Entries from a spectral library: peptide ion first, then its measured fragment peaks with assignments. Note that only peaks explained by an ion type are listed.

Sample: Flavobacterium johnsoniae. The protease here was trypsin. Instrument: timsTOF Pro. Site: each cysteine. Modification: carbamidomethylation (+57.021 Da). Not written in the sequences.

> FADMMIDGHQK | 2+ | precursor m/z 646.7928
219.11 : 17 "b2"
275.17 : 18 "y2"
318.11 : 8 "int(ADM)"
334.14 : 94 "b3"
412.23 : 14 "y3"
469.25 : 17 "y4"
528.73 : 9 "y9-H2O 2+"
567.25 : 14 "y5-NH3"
573.26 : 11 "y10 2+"
584.28 : 63 "y5"
697.36 : 76 "y6"
828.40 : 100 "y7"
959.44 : 22 "y8"
1074.48 : 58 "y9"
1127.50 : 8 "y10-H2O"
1145.51 : 16 "y10"
1146.45 : 7 "b10"
Probability: 0.99